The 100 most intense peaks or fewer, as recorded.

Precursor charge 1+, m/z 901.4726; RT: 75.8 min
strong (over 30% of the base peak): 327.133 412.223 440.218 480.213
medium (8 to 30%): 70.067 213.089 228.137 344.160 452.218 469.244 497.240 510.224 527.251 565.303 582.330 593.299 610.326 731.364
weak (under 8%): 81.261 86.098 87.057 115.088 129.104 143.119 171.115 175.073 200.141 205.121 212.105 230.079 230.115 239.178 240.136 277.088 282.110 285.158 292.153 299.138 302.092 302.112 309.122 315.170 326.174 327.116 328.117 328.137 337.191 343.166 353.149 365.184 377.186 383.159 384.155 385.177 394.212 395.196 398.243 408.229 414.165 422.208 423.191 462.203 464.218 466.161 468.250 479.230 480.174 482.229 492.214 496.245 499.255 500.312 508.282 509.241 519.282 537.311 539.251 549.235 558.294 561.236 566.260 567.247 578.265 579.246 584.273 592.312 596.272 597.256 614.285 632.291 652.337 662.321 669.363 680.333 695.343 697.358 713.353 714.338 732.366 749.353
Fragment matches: 205.121 is y2 | 292.153 is y3 | 519.282 is y5 | 731.364 is y7 | 171.115 is b2 | 497.240 is b5 | 610.326 is b6 | 697.358 is b7 | 713.353 is y7-H2O | 714.338 is y7-NH3 | 365.184 is b4-H2O | 479.230 is b5-H2O | 480.213 is b5-NH3 | 592.312 is b6-H2O | 593.299 is b6-NH3 | 680.333 is b7-NH3 | 143.119 is a2 | 469.244 is a5 | 582.330 is a6 | 669.363 is a7 | 315.170 is internal NIS | 326.174 is internal LPD | 327.133 is internal PDN | 343.166 is internal DNI | 440.218 is internal LPDN | 527.251 is internal PDNIS | 614.285 is internal PDNISS | 70.067 is immonium P | 86.098 is immonium L/I | 87.057 is immonium N | 328.137 is internal PDN iso1 | 732.366 is y7 iso1
Top candidate: GLPDNISSV
Confidence: 99%
Modified residues: none; Calculated monoisotopic mass: 900.4553 Da; Precursor error: +11.2 ppm; Backbone bonds with an ion: 5 of 8; From protein: UTP--glucose-1-phosphate uridylyltransferase (UGP2, Q16851); Residues: 96-104; Stretches of unproven order: G1-L2, P3-D4, S8-V9

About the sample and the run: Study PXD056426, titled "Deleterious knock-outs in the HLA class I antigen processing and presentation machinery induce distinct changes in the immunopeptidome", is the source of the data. This one is from Homo sapiens. The sample: strain: HAP1; material: cultured cells; extract: HLA class I immunopeptides (W6/32 immunoprecipitation). Digestion enzyme: none used. MS/MS on Q Exactive HF, fragmentation by HCD.